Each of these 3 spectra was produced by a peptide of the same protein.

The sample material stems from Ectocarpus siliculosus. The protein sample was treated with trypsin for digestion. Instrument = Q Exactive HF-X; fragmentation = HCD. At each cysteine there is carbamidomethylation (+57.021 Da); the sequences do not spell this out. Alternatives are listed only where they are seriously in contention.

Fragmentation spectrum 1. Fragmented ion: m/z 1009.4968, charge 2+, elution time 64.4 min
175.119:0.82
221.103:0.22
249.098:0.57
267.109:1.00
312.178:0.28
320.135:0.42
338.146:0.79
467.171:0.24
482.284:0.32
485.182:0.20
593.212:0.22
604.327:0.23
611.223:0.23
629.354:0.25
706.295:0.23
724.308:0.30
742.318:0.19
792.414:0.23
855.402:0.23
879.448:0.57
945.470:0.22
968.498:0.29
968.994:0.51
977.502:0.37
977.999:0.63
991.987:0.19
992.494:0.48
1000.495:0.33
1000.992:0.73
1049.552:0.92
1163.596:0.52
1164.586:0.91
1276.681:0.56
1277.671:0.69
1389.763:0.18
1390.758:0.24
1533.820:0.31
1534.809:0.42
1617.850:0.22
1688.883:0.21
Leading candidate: EHAM[+15.9949]GSILNGISYFGLHR
Certainty: 0.99
Ions assigned:
* 175.119 = y1
* 249.098 = b2-H2O
* 267.109 = b2
* 312.178 = y2
* 320.135 = b3-H2O
* 338.146 = b3
* 467.171 = b4-H2O
* 482.284 = y4
* 485.182 = b4
* 611.223 = b6-H2O
* 629.354 = y5
* 724.308 = b7-H2O
* 742.318 = b7
* 792.414 = y6
* 855.402 = b8
* 879.448 = y7
* 977.502 = p-CH4SO++
* 977.999 = p-CH4SO++ isotope
* 1000.495 = p-H2O++
* 1000.992 = p-NH3++
* 1049.552 = y9
* 1163.596 = y10
* 1276.681 = y11
* 1389.763 = y12
* 1390.758 = y12 isotope
* 1533.820 = y14

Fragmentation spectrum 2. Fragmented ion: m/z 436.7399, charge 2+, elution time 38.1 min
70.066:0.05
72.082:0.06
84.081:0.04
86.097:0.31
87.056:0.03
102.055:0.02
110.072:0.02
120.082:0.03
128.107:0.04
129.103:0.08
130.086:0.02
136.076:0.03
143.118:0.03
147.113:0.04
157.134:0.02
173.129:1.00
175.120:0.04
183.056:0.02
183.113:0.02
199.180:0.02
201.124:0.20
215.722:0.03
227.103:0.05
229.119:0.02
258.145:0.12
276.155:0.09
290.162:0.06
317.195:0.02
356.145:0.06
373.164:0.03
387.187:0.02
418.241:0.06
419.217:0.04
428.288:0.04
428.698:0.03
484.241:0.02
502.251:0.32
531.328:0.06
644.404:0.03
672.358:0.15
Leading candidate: SIGLPEEK
Certainty: 0.99
Ions assigned:
* 70.066 = P immonium
* 84.081 = K-NH3 immonium
* 86.097 = L/I immonium
* 102.055 = E immonium
* 129.103 = y1-H2O
* 130.086 = y1-NH3
* 147.113 = y1
* 173.129 = a2
* 183.113 = b2-H2O
* 201.124 = b2
* 227.103 = internal PE
* 258.145 = b3
* 276.155 = y2
* 356.145 = internal PEE
* 387.187 = y3-H2O
* 484.241 = y4-H2O
* 502.251 = y4
* 672.358 = y6

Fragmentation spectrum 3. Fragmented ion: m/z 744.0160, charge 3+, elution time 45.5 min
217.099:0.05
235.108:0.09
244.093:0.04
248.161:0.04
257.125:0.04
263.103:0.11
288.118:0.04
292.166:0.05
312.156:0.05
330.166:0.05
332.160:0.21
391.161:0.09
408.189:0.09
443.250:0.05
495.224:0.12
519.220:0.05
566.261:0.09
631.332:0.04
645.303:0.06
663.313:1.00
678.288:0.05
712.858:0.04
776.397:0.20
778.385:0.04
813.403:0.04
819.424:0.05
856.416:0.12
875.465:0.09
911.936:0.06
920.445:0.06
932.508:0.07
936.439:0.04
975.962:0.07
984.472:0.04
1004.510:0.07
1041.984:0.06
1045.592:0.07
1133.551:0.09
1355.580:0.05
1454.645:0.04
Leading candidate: FDQQSAEYKEEVLPASCTK
Certainty: 0.99
Ions assigned:
* 235.108 = a2
* 244.093 = internal DQ
* 248.161 = y2
* 257.125 = internal QQ
* 263.103 = b2
* 288.118 = internal SAE
* 292.166 = internal YK
* 332.160 = y6++
* 391.161 = b3
* 408.189 = y3
* 495.224 = y4
* 519.220 = b4
* 566.261 = y5
* 631.332 = y11++
* 645.303 = y6-H2O
* 663.313 = y6
* 678.288 = b11++
* 712.858 = y12++
* 776.397 = y7
* 856.416 = y15++
* 875.465 = y8
* 911.936 = b16++
* 920.445 = y16++
* 975.962 = y17-NH3++
* 984.472 = y17++
* 1004.510 = y9
* 1041.984 = y18++
* 1133.551 = y10
* 1355.580 = b11
* 1454.645 = b12

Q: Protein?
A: transketolase (Esi_0002_0327, D7FQF5).

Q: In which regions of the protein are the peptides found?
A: SIGLPEEK (341-348), EHAMGSILNGISYFGLHR (478-495), FDQQSAEYKEEVLPASCTK (655-673).

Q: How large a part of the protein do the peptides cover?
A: The protein has 729 residues and they cover 45 of them (6%).